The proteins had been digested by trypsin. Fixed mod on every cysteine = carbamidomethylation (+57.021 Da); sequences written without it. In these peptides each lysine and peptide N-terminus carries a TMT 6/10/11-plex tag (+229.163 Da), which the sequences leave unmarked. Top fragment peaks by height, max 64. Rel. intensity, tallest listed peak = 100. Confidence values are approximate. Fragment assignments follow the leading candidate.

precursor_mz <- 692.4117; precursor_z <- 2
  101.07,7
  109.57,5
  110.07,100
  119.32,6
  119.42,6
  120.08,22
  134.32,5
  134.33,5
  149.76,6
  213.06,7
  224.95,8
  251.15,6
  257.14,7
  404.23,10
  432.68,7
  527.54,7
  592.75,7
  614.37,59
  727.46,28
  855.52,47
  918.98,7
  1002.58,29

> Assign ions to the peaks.
imm Q = 101.07; imm H = 110.07; imm F = 120.08; int HL = 251.15; b2 = 404.23; b4 = 614.37; b5 = 727.46; b6 = 855.52; b7 = 1002.58

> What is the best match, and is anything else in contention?
SSPLIQFHLL [strong, 95%]

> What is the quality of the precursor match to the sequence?
Theoretical m/z 692.4135; mass error -2.6 ppm.

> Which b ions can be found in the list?
b2, b4, b5, b6 and b7.